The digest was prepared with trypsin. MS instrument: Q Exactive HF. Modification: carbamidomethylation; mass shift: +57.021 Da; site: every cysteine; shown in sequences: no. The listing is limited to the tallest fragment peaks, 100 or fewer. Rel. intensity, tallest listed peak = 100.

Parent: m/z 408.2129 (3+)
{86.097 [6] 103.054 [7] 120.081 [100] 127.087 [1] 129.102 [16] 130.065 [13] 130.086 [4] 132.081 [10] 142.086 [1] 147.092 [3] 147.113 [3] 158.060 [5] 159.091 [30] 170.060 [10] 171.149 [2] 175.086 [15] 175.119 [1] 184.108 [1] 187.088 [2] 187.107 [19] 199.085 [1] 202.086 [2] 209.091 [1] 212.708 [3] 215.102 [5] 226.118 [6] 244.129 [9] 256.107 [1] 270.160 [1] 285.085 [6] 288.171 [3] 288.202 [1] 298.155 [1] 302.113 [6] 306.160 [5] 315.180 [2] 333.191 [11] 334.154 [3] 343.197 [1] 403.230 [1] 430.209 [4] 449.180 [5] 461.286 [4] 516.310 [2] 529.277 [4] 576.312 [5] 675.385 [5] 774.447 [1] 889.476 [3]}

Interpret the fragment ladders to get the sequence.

Precursor m/z 408.2129, charge 3+, neutral mass 1221.617 Da.

Beginning at water plus a proton (19.018), read the y ions from the C-terminus:
y1 147.113: +128.095 = K
y2 333.191: +186.078 = W
y3 461.286: +128.095 = K
y4 576.312: +115.026 = D
y5 675.385: +99.073 = V
y6 774.447: +99.062 = V
y7 889.476: +115.029 = D
Intact peptide (MH+) less the final y ion: 333.15 = a gap that may be F + W (this step gives no order)

Reading from the N-terminal end, the b series starts at a proton (1.007):
b2 334.154: +333.147 = a gap that may be F + W (this step gives no order)
b3 449.180: +115.026 = D

So far the sequence reads (333.147 Da)DVVDKWK, with masses in place of the unread parts.

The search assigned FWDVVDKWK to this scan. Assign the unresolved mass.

333.147: FW, 333.148 by calculation
Total: 1221.618 Da calculated, 1221.617 Da from the precursor.

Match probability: 0.99
What each peak is: 120.081 [imm F] | 159.091 [imm W] | 187.107 [DV-CO internal] | 129.102 [y1-H2O] | 333.191 [y2] | 244.129 [DK internal] | 302.113 [WD internal] | 306.160 [a2] | 449.180 [b3] | 215.102 [DV internal] | 576.312 [y4] | 675.385 [y5] | 461.286 [y3] | 430.209 [DKW internal] | 130.086 [y1-NH3] | 529.277 [y8-H2O++] | 147.113 [y1] | 889.476 [y7] | 334.154 [b2] | 315.180 [y2-H2O] | 774.447 [y6] | 343.197 [VDK internal]